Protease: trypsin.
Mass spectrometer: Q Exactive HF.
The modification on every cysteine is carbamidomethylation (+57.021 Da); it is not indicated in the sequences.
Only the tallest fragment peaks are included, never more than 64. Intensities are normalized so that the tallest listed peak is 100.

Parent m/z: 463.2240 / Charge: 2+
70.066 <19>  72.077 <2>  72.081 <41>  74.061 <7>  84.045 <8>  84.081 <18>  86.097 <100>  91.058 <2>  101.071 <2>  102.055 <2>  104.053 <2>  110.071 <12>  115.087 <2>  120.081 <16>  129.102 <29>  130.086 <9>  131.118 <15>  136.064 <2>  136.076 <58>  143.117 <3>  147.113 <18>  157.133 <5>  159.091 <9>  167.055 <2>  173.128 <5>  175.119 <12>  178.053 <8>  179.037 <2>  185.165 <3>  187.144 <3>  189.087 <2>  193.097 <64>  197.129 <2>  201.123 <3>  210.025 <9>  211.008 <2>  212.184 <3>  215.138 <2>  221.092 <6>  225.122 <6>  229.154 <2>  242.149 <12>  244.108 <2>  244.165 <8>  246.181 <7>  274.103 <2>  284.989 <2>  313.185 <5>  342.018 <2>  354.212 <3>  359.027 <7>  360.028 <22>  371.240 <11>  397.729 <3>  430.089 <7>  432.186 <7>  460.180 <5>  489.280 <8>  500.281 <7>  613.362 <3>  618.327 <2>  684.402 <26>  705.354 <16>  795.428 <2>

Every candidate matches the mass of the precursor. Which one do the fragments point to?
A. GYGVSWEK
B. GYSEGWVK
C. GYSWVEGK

Answer: B

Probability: 0.98
Peak annotations: 72.08 = Imm-V, 84.05 = Imm-E-H2O, 84.08 = Imm-K-NH3, 102.06 = Imm-E, 129.10 = y1-H2O, 130.09 = y1-NH3, 136.08 = Imm-Y, 147.11 = y1, 159.09 = Imm-W, 193.10 = a2, 221.09 = b2, 229.15 = y2-NH3, 246.18 = y2, 274.10 = internal SEG, 460.18 = internal SEGW, 489.28 = y4, 618.33 = y5, 705.35 = y6